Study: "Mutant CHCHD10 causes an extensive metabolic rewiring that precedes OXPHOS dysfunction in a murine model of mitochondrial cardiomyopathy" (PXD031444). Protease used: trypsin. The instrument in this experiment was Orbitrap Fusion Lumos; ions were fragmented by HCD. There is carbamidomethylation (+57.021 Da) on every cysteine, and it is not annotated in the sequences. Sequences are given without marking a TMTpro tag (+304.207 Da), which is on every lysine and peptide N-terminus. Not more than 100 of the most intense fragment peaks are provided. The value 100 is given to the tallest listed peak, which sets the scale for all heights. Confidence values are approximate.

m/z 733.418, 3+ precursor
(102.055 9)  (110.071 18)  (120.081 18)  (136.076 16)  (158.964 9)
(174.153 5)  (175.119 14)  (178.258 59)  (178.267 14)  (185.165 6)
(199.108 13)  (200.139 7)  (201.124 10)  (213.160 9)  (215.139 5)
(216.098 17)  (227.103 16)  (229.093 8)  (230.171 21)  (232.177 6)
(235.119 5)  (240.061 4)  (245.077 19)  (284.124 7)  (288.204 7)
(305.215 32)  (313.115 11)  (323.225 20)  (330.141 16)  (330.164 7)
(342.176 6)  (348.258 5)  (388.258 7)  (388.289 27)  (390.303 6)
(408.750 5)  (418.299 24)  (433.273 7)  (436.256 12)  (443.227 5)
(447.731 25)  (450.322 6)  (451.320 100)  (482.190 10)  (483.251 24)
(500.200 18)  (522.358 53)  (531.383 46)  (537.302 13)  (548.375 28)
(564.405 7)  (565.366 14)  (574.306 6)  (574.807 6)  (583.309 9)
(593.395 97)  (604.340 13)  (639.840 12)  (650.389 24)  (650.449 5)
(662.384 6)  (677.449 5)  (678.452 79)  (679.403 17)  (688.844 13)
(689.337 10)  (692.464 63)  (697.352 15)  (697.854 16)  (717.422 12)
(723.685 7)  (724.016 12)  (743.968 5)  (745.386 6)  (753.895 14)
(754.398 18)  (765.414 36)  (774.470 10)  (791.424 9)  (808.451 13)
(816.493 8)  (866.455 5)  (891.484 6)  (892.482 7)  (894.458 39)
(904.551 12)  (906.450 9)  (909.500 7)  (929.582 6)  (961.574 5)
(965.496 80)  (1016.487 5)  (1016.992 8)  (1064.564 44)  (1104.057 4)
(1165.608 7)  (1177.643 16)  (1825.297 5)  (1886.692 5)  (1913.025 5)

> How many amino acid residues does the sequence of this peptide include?
The peptide is 15 residues long.

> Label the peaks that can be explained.
451.320 [y1 +K] | 522.358 [y2 +A] | 593.395 [y3 +A] | 692.464 [y4 +V] | 717.422 [y11 2+] | 436.256 [b1 +M] | 537.302 [b2 +T] | 650.389 [b3 +I] | 765.414 [b4 +D] | 894.458 [b5 +E] | 965.496 [b6 +A] | 1064.564 [b7 +V] | 1165.608 [b8 +T] | 330.141 [internal TNN] | 330.164 [internal TID] | 342.176 [internal NNL] | 443.227 [internal TNNL] | 102.055 [imm E] | 305.215 [tag ion]

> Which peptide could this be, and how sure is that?
#1 MTIDEAVTNNLVAAK 99%

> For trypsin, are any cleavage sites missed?
No, none.